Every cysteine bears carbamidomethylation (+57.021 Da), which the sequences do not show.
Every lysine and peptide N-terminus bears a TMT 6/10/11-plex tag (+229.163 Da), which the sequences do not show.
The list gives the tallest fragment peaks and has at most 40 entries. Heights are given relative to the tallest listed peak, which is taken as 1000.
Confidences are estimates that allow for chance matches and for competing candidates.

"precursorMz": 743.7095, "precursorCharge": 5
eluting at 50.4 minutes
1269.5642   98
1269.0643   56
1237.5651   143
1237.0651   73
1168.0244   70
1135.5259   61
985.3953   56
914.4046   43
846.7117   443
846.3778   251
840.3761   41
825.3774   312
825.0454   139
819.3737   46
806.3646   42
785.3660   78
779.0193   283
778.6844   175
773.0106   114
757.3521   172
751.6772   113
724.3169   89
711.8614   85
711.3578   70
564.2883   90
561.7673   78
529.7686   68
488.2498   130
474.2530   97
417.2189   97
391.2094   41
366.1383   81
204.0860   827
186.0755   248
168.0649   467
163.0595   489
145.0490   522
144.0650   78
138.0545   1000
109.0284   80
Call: RHEEGHM[+15.9949]LN[+1378.4757]CTCFGQGR as its M+2 isotope
P(correct): 90%
Modifications: oxidation on M7 and an N-glycan of composition HexNAc2Hex6 on N9
Chemical formula: C143[13C]4H235N34[15N]O70S3
Monoisotopic mass: 3711.5172 Da
Matched intensity: 62%
Bond coverage: 7 of 16
Protein: Fibronectin (Fn1, P11276)
Order taken from the database: R1-E4, G5-H6, L8-N9, C10-T11, G14-R17
Peak identities:
1269.5642   98 (Y1++ 13C)
1269.0643   56 (Y1++)
1237.5651   143 (none)
1237.0651   73 (none)
1168.0244   70 (none)
1135.5259   61 (none)
985.3953   56 (y8)
914.4046   43 (none)
846.7117   443 (Y1+++ 13C)
846.3778   251 (Y1+++)
840.3761   41 (none)
825.3774   312 (none)
825.0454   139 (none)
819.3737   46 (none)
806.3646   42 (none)
785.3660   78 (none)
779.0193   283 (Y0+++ 13C)
778.6844   175 (Y0+++)
773.0106   114 (none)
757.3521   172 (none)
751.6772   113 (none)
724.3169   89 (y6)
711.8614   85 (none)
711.3578   70 (none)
564.2883   90 (y5)
561.7673   78 (b7++)
529.7686   68 (none)
488.2498   130 (b6++)
474.2530   97 (none)
417.2189   97 (y4)
391.2094   41 (b4++)
366.1383   81 (ox HexHexNAc)
204.0860   827 (ox HexNAc)
186.0755   248 (ox HexNAc-H2O)
168.0649   467 (ox HexNAc-2H2O)
163.0595   489 (none)
145.0490   522 (none)
144.0650   78 (ox HexNAc fragment)
138.0545   1000 (ox HexNAc fragment)
109.0284   80 (none)

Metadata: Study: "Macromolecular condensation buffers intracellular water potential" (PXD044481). Source species: Mus musculus. Recorded for this sample: material: primary lung fibroblasts; tmt channels: control, hypoosmotic, hyperosmotic, low temperature, high temperature (duplicates) mixed in one run. Digestion: trypsin. Which instrument and fragmentation? Q Exactive and HCD.